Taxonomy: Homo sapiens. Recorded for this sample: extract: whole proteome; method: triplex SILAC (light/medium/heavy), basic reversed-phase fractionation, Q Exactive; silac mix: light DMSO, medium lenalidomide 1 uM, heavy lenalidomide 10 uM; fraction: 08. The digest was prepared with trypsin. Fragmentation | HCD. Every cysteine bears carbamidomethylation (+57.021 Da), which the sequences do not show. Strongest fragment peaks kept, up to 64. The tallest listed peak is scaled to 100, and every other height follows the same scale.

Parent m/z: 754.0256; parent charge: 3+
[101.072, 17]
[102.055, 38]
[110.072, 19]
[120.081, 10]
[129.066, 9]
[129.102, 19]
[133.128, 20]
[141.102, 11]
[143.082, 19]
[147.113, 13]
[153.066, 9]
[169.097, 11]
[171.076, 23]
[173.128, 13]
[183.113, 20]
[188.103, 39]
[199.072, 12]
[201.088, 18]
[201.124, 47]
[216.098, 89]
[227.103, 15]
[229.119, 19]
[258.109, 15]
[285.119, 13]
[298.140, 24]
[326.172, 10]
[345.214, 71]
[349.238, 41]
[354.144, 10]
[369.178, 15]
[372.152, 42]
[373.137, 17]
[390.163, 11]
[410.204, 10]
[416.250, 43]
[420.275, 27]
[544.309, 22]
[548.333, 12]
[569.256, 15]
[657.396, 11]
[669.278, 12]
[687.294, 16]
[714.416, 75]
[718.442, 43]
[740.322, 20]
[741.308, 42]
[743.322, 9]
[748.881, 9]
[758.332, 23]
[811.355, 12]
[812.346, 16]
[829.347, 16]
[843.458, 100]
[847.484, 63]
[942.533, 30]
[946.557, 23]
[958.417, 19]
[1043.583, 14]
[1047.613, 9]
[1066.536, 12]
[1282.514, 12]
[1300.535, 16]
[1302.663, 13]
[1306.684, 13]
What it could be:
1. NTSSPEAAAEGDSTVEGLQAPTK | 0.99
Precursor error: +2.1 ppm | Backbone bonds with an ion: 14 of 22 | From protein: WD repeat- and FYVE domain-containing protein 4 (WDFY4, Q6ZS81) | Residues: 1844-1866 | Protein's organism: Homo sapiens | Order taken from the database: N1-T2, P5-A7, A9-E10, G11-S13, P21-T22
Fragment annotation:
| m/z | ion |
|---|---|
| 147.113 | y1 |
| 345.214 | y3 |
| 416.250 | y4 |
| 544.309 | y5 |
| 657.396 | y6 |
| 714.416 | y7 |
| 843.458 | y8 |
| 942.533 | y9 |
| 1043.583 | y10 |
| 1302.663 | y13 |
| 216.098 | b2 |
| 390.163 | b4 |
| 687.294 | b7 |
| 758.332 | b8 |
| 958.417 | b10 |
| 129.102 | y1-H2O |
| 199.072 | b2-NH3 |
| 285.119 | b3-H2O |
| 372.152 | b4-H2O |
| 373.137 | b4-NH3 |
| 669.278 | b7-H2O |
| 740.322 | b8-H2O |
| 741.308 | b8-NH3 |
| 811.355 | b9-H2O |
| 812.346 | b9-NH3 |
| 1300.535 | b14-H2O |
| 188.103 | a2 |
| 141.102 | internal-AP-CO |
| 143.082 | internal-AA |
| 169.097 | internal-AP |
| 173.128 | internal-TV-CO |
| 183.113 | internal-TV-H2O |
| 201.088 | internal-EA |
| 201.124 | internal-TV |
| 227.103 | internal-PE |
| 229.119 | internal-VE |
| 258.109 | internal-AEG |
| 298.140 | internal-PEA |
| 369.178 | internal-PEAA |
| 569.256 | internal-PEAAAE |
| 101.072 | imm. Q |
| 102.055 | imm. E |